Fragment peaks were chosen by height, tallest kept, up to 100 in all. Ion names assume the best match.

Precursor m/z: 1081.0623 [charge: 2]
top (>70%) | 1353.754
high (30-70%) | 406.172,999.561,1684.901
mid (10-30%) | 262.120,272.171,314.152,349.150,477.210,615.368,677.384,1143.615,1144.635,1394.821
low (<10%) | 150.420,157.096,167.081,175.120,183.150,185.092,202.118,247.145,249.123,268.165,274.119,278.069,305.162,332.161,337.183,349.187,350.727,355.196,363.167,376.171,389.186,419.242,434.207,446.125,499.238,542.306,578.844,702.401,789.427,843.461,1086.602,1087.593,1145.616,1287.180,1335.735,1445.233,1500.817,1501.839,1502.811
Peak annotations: 175.120 -> y1; 272.171 -> y2; 419.242 -> y3; 615.368 -> y5; 702.401 -> y6; 789.427 -> y7; 999.561 -> y9; 1086.602 -> y10; 1143.615 -> y11; 1353.754 -> y13; 677.384 -> y13(2+); 1500.817 -> y14; 1684.901 -> y16; 349.150 -> b3; 406.172 -> b4; 477.210 -> b5; 1335.735 -> y13-18; 274.119 -> b2-18; 157.096 -> int PS-28; 167.081 -> int PS-18; 185.092 -> int PS; 247.145 -> int VF; 262.120 -> int FGG; 268.165 -> int PLG; 314.152 -> int PSF-18; 332.161 -> int PSF; 355.196 -> int PLGS
Leading candidate: (carb)-TFGGAPSFPLGSPLSSPVFPR
Est. probability: 0.90
Formula: C101H149N25O28; Precursor mass error: +4.5 ppm; Cleavages seen: 14 of 20; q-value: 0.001; Precursor neutral mass: 2160.110 Da; Order not shown by the fragments: T1-G3, P6-S7, P9-L10, P13-L14, P17-V18

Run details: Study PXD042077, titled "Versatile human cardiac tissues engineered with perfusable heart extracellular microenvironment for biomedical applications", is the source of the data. The sample originates from Sus scrofa domesticus. Conditions of this sample: material: decellularized heart extracellular matrix hydrogel. Peptides were produced with trypsin as the protease. Acquired on Q Exactive HF with HCD.